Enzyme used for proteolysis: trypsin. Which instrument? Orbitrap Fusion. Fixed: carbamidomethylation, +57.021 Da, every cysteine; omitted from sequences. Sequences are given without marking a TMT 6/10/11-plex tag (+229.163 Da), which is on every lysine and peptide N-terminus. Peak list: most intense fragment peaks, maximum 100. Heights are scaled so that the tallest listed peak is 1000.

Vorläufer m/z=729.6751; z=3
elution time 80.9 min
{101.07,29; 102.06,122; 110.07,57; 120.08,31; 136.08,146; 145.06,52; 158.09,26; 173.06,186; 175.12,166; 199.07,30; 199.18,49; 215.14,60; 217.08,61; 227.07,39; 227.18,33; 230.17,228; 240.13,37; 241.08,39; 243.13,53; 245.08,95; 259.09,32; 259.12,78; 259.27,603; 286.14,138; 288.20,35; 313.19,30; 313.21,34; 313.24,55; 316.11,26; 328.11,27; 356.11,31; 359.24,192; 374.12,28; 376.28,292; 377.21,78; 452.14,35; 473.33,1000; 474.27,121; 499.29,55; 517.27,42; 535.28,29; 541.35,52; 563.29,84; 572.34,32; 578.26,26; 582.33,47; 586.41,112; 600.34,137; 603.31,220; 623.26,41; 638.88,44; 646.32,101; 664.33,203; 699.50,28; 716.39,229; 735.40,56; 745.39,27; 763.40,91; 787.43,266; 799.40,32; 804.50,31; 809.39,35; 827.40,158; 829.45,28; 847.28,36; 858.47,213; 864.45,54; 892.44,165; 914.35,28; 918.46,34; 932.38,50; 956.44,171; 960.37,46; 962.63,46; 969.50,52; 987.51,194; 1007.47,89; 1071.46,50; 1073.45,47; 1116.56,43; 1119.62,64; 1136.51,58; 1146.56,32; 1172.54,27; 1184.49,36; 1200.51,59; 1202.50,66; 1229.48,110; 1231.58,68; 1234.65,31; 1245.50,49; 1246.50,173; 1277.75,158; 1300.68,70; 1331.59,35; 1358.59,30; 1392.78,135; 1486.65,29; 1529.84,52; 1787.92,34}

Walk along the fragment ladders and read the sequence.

Precursor m/z 729.6751, charge 3+, neutral mass 2186.003 Da.

In the y series, reading runs from the C-terminus and begins at water plus a proton (19.018):
y1 175.12: +156.10 = R
y2 288.20: +113.08 = L/I
y3 359.24: +71.04 = A
y4 474.27: +115.03 = D
y5 603.31: +129.04 = E
y6 716.39: +113.08 = L/I
y7 787.43: +71.04 = A
y8 858.47: +71.04 = A
y9 987.51: +129.04 = E
y10 1116.56: +129.05 = E
y11 1231.58: +115.02 = tentatively D
From the last y ion to the whole peptide (MH+): 955.43 = an unresolved gap

b ladder, read from the N-terminal end, beginning with a proton (1.007):
b1 377.21: +376.20 = M(+15.99) with the terminal +229.16
b2 563.29: +186.08 = W
b3 664.33: +101.04 = T
b4 827.40: +163.07 = Y
b5 956.44: +129.04 = E
b6 1071.46: +115.02 = tentatively D
b7 1200.51: +129.05 = E

Partial sequence: M[Oxidation]WTYE<115.02>EEAALEDALR. Mass does not tell L from I, so L stands for either.

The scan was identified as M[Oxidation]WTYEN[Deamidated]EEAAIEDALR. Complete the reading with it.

115.02 Da is N[Deamidated], whose residues add up to 115.027.
The peptide's calculated mass is 2186.004 Da.

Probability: 98%
Labelled peaks: 175.12: y1 +R, 288.20: y2 +L, 359.24: y3 +A, 474.27: y4 +D, 603.31: y5 +E, 716.39: y6 +I, 787.43: y7 +A, 858.47: y8 +A, 987.51: y9 +E, 1116.56: y10 +E, 1231.58: y11 +N[Deamidated], 377.21: b1 +M[Oxidation], 563.29: b2 +W, 664.33: b3 +T, 827.40: b4 +Y, 956.44: b5 +E, 1071.46: b6 +N[Deamidated], 1200.51: b7 +E, 158.09: y1-NH3, 969.50: y9-H2O, 499.29: b2-CH4SO, 600.34: b3-CH4SO, 646.32: b3-H2O, 763.40: b4-CH4SO, 809.39: b4-H2O, 892.44: b5-CH4SO, 1007.47: b6-CH4SO, 1136.51: b7-CH4SO, 799.40: a4, 316.11: EDA internal, 356.11: EN[Deamidated]E-H2O internal, 374.12: EN[Deamidated]E internal, 102.06: E immonium, 136.08: Y immonium, 230.17: cleaved tag